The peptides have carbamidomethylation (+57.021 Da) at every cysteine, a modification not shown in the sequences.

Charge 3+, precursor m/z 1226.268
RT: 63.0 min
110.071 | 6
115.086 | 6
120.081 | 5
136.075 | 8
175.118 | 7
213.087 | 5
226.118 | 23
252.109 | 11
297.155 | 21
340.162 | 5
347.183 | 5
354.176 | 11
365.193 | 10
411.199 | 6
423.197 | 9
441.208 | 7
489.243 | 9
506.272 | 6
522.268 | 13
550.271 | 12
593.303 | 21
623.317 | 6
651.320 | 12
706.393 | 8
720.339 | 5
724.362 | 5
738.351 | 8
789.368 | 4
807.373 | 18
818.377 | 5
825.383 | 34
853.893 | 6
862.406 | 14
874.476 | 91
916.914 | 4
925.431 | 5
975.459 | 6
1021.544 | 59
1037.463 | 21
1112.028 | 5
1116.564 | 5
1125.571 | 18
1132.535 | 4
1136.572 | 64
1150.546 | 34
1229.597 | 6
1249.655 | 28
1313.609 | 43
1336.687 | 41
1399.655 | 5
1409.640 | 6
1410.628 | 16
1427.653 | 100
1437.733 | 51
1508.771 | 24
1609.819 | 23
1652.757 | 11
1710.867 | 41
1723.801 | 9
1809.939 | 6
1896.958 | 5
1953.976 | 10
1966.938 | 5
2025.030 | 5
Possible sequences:
#1 HNIGQTSSPDIYNPQAGSVTTATSLDFPALSW[+31.9898]LR 90%
Elemental formula: C161H246N44O55
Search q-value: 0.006
Species: Glycine max
Residues whose order the peaks leave open: H1-N2, G4-Q5, P9-D10, P14-Q15, P28-A29, W32-L33
Peak annotations:
mz,ion
110.071,immonium H
120.081,immonium F
136.075,immonium Y
175.118,y1
213.087,internal PD
226.118,internal PQ
252.109,b2
297.155,y4++
340.162,internal NPQ
347.183,b3-H2O
354.176,internal PQAG
365.193,b3
411.199,internal NPQA
441.208,internal PQAGS
489.243,y3-NH3
506.272,y3
550.271,b5
593.303,y4
651.320,b6
706.393,y5
720.339,b7-H2O
738.351,b7
807.373,b8-H2O
818.377,b15-NH3++
825.383,b8
853.893,b16-NH3++
862.406,b16++
874.476,y7
925.431,b18-H2O++
975.459,b19-NH3++
1021.544,y8
1037.463,b10
1116.564,y21-H2O++
1125.571,y21++
1132.535,b11-H2O
1136.572,y9
1150.546,b11
1249.655,y10
1313.609,b12
1336.687,y11
1399.655,a13
1409.640,b13-H2O
1410.628,b13-NH3
1427.653,b13
1437.733,y12
1508.771,y13
1609.819,y14
1652.757,b15
1710.867,y15
1723.801,b16
1809.939,y16
1896.958,y17
1953.976,y18
1966.938,b19
2025.030,y19

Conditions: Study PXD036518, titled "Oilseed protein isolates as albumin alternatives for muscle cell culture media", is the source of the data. Sample conditions: organism: Glycine max; material: soybean protein isolate; extract: alkaline extraction, acid precipitation, soluble at pH 7.2, ultrafiltration 3 kDa. Proteins were proteolysed with trypsin. Spectra were recorded on Orbitrap Exploris 480 using HCD fragmentation.